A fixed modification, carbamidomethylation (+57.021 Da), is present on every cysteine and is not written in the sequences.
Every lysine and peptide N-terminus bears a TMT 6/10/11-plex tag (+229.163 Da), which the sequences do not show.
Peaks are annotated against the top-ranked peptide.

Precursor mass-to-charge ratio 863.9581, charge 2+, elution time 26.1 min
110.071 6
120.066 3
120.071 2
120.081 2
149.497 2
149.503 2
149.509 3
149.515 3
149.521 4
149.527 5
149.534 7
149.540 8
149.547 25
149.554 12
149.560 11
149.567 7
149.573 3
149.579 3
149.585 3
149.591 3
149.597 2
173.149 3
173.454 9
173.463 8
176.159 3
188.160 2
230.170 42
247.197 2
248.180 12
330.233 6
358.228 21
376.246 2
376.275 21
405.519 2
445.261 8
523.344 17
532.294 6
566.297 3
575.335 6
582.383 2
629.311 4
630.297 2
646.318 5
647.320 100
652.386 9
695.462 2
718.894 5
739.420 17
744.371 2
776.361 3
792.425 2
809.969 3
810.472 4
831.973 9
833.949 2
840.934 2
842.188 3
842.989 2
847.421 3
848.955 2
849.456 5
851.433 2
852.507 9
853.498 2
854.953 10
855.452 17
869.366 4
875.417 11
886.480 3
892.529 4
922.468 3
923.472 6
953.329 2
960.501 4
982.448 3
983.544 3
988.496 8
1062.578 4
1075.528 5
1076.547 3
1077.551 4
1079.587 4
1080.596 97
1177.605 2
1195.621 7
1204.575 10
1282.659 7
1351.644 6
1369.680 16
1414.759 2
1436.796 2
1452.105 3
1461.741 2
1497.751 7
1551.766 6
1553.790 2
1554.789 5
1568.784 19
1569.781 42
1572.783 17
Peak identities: 376.275 y1 +K, 523.344 y2 +F, 652.386 y3 +E, 739.420 y4 +S, 852.507 y5 +L, 983.544 y6 +M, 1080.596 y7 +P, 1195.621 y8 +D, 1282.659 y9 +S, 1369.680 y10 +S, 358.228 b1 +Q, 445.261 b2 +S, 532.294 b3 +S, 647.320 b4 +D, 744.371 b5 +P, 875.417 b6 +M, 988.496 b7 +L, 1075.528 b8 +S, 1204.575 b9 +E, 1351.644 b10 +F, 1062.578 y7-H2O, 1177.605 y8-H2O, 629.311 b4-H2O, 630.297 b4-NH3, 330.233 a1, 847.421 a6, 960.501 a7, 854.953 precursor-H2O^2+, 855.452 precursor-NH3^2+, 120.081 imm. F, 230.170 tag ion
Interpretation: QSSDPMLSEFK
How sure: almost certain
Close rivals: none found
Modified residues: only the fixed ones; Elemental formula: C70[13C]8H125N15[15N]2O24S; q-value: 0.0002; Residues the ladder does not order: none

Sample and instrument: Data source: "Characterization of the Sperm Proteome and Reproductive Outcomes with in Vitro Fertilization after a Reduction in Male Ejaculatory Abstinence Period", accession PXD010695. The sample originates from Homo sapiens. Digestion enzyme: trypsin. The mass spectrometer used was Orbitrap Fusion, with HCD as the fragmentation method.